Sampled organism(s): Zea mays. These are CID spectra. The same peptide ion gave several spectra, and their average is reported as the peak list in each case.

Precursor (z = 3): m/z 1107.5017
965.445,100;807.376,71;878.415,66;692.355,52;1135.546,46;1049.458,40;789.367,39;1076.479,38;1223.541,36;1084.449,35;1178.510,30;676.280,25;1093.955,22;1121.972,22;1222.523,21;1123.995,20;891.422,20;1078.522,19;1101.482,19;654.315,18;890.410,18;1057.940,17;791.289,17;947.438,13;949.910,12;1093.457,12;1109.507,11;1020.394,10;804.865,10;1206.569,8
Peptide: SGSPPSYLTGEFPGDYGWDTAGLSADPETFAK (0.90)
Calculated mass: 3319.4833 Da
Intensity explained: 77%
Backbone bonds with an ion: 15 of 31
Order not fixed by the main ion series: S1-Y7, P13-G17, W18-D19, P27-K32
Fragment ions: y6 (692.355), y7 (807.376), y8 (878.415), y9 (965.445), y10 (1078.522), y11 (1135.546), y12 (1206.569), y13^2 (654.315), y15^2 (804.865), y20^2 (1049.458), b7 (676.280), b8 (789.367), b9 (890.410), b10 (947.438), b11 (1076.479), b12 (1223.541), y22-H2O^2 (1178.510), parent-H2O^3 (1101.482), b9 13C (891.422)